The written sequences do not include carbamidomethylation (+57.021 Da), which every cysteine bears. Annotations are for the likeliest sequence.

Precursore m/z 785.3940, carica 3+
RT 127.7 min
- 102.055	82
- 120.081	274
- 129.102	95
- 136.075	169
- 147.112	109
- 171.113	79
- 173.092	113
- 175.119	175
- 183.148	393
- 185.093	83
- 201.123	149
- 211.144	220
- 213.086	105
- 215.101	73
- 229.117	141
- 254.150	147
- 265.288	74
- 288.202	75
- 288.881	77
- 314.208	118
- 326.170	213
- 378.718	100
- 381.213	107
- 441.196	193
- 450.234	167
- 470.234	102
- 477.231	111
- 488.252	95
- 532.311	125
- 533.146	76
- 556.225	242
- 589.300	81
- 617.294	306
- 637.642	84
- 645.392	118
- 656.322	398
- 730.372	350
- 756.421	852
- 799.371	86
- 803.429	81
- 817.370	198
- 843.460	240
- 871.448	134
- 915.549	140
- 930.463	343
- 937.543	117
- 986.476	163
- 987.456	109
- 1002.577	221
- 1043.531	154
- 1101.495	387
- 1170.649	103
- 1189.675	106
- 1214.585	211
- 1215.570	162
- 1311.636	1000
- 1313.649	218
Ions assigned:
mz,ion
175.119,y1+
288.202,y2+
756.421,y6+
378.718,y6++
871.448,y7+
986.476,y8+
1101.495,y9+
1214.585,y10+
1311.636,y11+
656.322,y11++
817.370,b8+
1043.531,b10+
102.055,a1+
173.092,a2+
183.148,int LP-CO
201.123,int LD-CO
211.144,int LP
213.086,int DP
229.117,int LD
254.150,int PGV
326.170,int PLD
441.196,int PLDD
477.231,int SFEL
488.252,int PGVSF
556.225,int PLDDD
617.294,int PGVSFE
120.081,imm F
Match: EAPGVSFELLPLDDDPEELLR - 0.99
PTMs: none | Chemical formula: C105H164N24O37 | Monoisotopic mass: 2353.1689 Da | Precursor error: -3.7 ppm | Bond coverage: 9 of 20 | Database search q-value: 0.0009 | Observed mass: 2353.160 Da | Stretches of unproven order: E1-E8, P16-L19

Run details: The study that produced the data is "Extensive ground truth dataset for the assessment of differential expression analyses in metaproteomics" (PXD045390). Cleavage enzyme: trypsin. The mass spectrometer used was Orbitrap Exploris 480, with HCD as the fragmentation method.